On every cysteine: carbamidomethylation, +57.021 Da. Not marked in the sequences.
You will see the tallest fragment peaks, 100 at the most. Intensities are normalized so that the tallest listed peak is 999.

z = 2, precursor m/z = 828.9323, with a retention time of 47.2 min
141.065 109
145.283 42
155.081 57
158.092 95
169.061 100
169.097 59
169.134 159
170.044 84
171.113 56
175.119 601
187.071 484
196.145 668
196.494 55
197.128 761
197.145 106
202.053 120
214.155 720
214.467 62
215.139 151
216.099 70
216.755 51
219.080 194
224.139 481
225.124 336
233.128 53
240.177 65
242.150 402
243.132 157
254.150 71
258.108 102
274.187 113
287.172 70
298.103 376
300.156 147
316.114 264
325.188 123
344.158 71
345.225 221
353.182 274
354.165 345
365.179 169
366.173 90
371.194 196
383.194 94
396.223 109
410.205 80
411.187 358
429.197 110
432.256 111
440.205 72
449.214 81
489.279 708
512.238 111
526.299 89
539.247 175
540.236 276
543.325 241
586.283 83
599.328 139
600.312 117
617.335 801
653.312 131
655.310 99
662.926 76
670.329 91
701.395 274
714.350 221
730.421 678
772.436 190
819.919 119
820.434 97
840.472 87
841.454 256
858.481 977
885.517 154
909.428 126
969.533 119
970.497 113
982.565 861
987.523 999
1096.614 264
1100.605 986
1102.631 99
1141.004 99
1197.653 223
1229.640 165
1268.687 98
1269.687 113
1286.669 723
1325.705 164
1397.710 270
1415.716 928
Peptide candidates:
#1 QLEGELEQLQGSAVR (prob. 0.99)
Molecular formula: C69H117N21O26 | Mass error: +1.3 ppm | Bonds covered: 13 of 14 | From protein: Septin spn4 (MMYC01_207861, A0A175VQ88) | Protein positions: 366-380 | Organism: Madurella mycetomatis | Observed mass: 1655.850 Da | Order taken from the database: Q1-L2
Ions assigned:
- 987.523: y9
- 1100.605: y10
- 858.481: y8
- 1415.716: y13
- 617.335: y6
- 1286.669: y12
- 214.155: a2
- 489.279: y5
- 730.421: y7
- 175.119: y1
- 187.071: int EG
- 224.139: b2-H2O
- 242.150: b2
- 298.103: int EGE-H2O
- 411.187: b4-NH3
- 354.165: b3-NH3
- 225.124: b2-NH3
- 353.182: b3-H2O
- 1397.710: y13-H2O
- 316.114: int EGE
- 841.454: y8-NH3
- 345.225: y3
- 371.194: b3
- 539.247: b5-H2O
- 1229.640: y11
- 243.132: int LE
- 215.139: int LE-CO
- 300.156: int LEG
- 599.328: y6-H2O
- 653.312: b6-NH3
- 909.428: b8-H2O
- 819.919: prec-H2O^2+
- 600.312: y6-NH3
- 274.187: y2
- 970.497: y9-NH3
- 432.256: y4
- 429.197: int LEGE
- 258.108: int EQ
- 169.061: int EG-H2O
- 158.092: y1-NH3
- 840.472: y8-H2O
- 410.205: b4-H2O
- 344.158: int QGSA
- 216.099: int GSA
- 171.113: int AV

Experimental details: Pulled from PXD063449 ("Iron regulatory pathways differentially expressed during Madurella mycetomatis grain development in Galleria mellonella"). Taxon: Madurella mycetomatis. Experimental condition: strain: MM55; material: mycelia; treatment: iron limitation; time: 7 days; medium: iron-deplete yeast nitrogen base with glucose and glutamine, pH 6.5; extract: SDS lysate, FASP tryptic digest. Protein digestion was performed with trypsin. Run on Q Exactive, fragmented with HCD.